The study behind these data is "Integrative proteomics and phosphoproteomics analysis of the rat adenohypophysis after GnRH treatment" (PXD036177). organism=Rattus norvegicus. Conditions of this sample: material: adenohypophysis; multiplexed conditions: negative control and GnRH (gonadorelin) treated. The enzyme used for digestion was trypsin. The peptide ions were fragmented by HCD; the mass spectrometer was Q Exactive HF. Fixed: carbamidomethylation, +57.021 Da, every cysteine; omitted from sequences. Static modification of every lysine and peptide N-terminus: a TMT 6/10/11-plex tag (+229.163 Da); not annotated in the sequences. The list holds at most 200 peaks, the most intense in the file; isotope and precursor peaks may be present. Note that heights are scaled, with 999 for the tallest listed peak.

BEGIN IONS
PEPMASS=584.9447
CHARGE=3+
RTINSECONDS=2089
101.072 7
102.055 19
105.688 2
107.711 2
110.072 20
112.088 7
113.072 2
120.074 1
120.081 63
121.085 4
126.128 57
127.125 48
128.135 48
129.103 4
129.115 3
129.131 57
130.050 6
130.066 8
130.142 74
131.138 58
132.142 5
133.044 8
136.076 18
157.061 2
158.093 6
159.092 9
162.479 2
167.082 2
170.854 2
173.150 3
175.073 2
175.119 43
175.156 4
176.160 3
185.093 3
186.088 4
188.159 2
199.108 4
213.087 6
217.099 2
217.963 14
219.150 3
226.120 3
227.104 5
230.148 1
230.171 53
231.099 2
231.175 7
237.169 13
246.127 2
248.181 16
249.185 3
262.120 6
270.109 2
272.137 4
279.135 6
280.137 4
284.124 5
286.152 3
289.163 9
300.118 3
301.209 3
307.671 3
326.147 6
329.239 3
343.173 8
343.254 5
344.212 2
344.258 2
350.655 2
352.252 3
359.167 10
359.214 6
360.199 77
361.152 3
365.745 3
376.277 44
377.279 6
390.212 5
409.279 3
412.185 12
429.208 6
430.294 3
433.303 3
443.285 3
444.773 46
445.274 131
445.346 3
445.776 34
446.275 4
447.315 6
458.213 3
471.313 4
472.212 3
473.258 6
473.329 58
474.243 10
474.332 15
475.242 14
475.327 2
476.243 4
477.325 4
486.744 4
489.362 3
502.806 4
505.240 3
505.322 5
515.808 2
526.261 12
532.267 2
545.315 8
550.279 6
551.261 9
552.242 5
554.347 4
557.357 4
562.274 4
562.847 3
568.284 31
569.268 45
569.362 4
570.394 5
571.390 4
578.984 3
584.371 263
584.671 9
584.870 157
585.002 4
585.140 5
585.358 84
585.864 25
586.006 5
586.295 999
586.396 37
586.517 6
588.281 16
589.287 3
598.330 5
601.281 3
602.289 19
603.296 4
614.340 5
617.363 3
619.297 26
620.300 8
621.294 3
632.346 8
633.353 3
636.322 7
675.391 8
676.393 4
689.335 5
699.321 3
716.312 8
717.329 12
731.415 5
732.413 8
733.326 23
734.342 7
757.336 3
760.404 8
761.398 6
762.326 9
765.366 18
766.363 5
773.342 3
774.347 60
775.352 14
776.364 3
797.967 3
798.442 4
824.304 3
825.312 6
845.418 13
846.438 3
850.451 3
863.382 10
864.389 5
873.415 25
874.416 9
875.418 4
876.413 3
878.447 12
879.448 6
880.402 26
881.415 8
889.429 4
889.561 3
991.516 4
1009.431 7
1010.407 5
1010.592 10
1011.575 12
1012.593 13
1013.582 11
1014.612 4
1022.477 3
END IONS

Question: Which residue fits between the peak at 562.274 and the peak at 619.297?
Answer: The spacing of 57.023 matches glycine (G), whose residue mass is 57.021.

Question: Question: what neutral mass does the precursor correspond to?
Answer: It is 1751.812 Da, since (m/z − 1.00728) × 3 gives that value.

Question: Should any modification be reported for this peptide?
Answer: Negative.

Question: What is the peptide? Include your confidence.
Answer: EDNEGVFNGSWGGR
Confidence: 99%

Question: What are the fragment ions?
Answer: y1 = 175.12; y3 = 289.16; y4 = 475.24; y5 = 562.27; y6 = 619.30; y8 = 880.40; b1 = 359.21; b2 = 474.24; b3 = 588.28; b4 = 717.33; b5 = 774.35; b6 = 873.42; y1-NH3 = 158.09; y3-NH3 = 272.14; y4-NH3 = 458.21; y6-H2O = 601.28; y7-NH3 = 716.31; y8-NH3 = 863.38; b4-H2O = 699.32; a4 = 689.34; a6 = 845.42; imm(E) = 102.06; imm(R-NH3) = 112.09; imm(F) = 120.08; imm(R) = 129.12; imm(W) = 159.09; intact tag = 230.17; reporter ion = 126.13; reporter ion = 127.13; reporter ion = 128.14; reporter ion = 129.13; reporter ion = 130.14; reporter ion = 131.14; imm(F) isotope = 121.09; reporter ion isotope = 132.14; intact tag isotope = 231.18; y4 isotope = 476.24; b3 isotope = 589.29; y6 isotope = 620.30; b5 isotope = 775.35; y8-NH3 isotope = 864.39; b6 isotope = 874.42; b6 2nd isotope = 875.42
Probable second peptide in the scan: VTDSQETESASSLVSDPK (4+, m/z 585.31): y1 = 376.28; y2 = 473.33; b3 = 545.32; b4 = 632.35; y4 = 675.39; b5 = 760.40